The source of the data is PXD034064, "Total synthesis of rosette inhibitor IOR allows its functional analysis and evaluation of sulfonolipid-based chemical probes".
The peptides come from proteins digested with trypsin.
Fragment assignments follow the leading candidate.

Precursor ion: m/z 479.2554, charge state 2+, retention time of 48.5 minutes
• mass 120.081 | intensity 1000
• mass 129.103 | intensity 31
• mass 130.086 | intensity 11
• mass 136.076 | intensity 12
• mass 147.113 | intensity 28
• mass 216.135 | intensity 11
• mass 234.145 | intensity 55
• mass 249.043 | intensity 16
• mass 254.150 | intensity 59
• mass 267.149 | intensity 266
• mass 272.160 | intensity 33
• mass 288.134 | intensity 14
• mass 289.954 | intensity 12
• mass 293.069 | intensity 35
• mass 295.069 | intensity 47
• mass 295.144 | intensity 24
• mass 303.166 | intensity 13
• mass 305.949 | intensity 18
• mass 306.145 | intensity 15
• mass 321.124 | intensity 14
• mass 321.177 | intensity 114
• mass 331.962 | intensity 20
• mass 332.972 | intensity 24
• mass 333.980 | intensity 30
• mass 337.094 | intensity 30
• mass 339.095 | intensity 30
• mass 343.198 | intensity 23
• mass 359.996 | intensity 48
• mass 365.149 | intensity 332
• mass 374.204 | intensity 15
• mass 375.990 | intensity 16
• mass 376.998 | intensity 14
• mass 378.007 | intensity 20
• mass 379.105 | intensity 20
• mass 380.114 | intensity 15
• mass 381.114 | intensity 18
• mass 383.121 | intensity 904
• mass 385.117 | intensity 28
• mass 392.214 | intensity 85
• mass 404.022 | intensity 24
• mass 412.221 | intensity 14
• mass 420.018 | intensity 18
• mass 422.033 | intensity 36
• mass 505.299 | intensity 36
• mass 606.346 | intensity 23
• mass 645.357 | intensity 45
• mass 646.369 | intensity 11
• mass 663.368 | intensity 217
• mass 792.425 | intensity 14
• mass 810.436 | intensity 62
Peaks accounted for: 120.081 imm F | 267.149 a2 | 663.368 y7 | 321.177 y3 | 392.214 y4 | 810.436 y8 | 254.150 int GTL-18 | 234.145 y2 | 645.357 y7-18 | 505.299 y5 | 272.160 int GTL | 129.103 y1-18 | 147.113 y1 | 295.144 b2 | 606.346 y6 | 343.198 int GTLA | 374.204 y4-18 | 306.145 int FGT | 792.425 y8-18 | 288.134 int FGT-18 | 303.166 y3-18 | 216.135 y2-18 | 130.086 y1-17
Sequence: FFGTLASSK
Match confidence: near certain
PTMs: none
Theoretical neutral mass: 956.4967 Da
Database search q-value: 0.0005
From protein: Bifunctional aspartate kinase/homoserine dehydrogenase I (GCM10007049_22320, A0A918UQS6)
Location: 332-340
Organism: Echinicola pacifica
Observed mass: 956.496 Da
Order taken from the database: none